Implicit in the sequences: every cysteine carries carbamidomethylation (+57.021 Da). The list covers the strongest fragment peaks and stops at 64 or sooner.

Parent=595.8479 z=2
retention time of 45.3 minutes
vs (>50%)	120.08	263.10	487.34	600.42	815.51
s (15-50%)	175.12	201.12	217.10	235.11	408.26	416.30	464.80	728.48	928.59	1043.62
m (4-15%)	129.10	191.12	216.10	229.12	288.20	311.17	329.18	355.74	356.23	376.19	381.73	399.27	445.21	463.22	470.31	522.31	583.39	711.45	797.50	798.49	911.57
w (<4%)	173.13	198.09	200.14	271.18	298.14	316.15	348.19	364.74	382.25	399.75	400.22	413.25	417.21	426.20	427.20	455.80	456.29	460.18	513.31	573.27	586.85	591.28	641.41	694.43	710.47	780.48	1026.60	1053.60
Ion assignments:
120.08	imm. F
173.13	internal LS-CO
175.12	y1+
198.09	internal SQ-H2O
200.14	internal AK
201.12	internal LS
216.10	internal SQ
229.12	internal DL
235.11	a2+
263.10	b2+
271.18	y2-NH3+
288.20	y2+
298.14	internal DLS-H2O
311.17	internal LSQ-H2O
316.15	internal DLS
329.18	internal LSQ
348.19	a3+
356.23	y6-NH3++
364.74	y6++
376.19	b3+
399.27	y3-NH3+
399.75	y7-NH3++
400.22	internal SQLA
408.26	y7++
416.30	y3+
445.21	b4-H2O+
455.80	y8-H2O++
456.29	y8-NH3++
463.22	b4+
464.80	y8++
470.31	y4-NH3+
487.34	y4+
513.31	y9-H2O++
522.31	y9++
573.27	b5-H2O+
583.39	y5-NH3+
586.85	precursor-H2O++
591.28	b5+
600.42	y5+
711.45	y6-NH3+
728.48	y6+
797.50	y7-H2O+
798.49	y7-NH3+
815.51	y7+
911.57	y8-NH3+
928.59	y8+
1026.60	y9-NH3+
1043.62	y9+
Call: FDLSQLAKLR (high, 99%)
Molecular formula: C54H91N15O15; Explained intensity: 92%; Observed mass: 1189.681 Da; Residues whose order the peaks leave open: none

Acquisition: Recorded for this sample: run type: standard. The data were collected using HCD fragmentation. Sample: chemically synthesised peptides.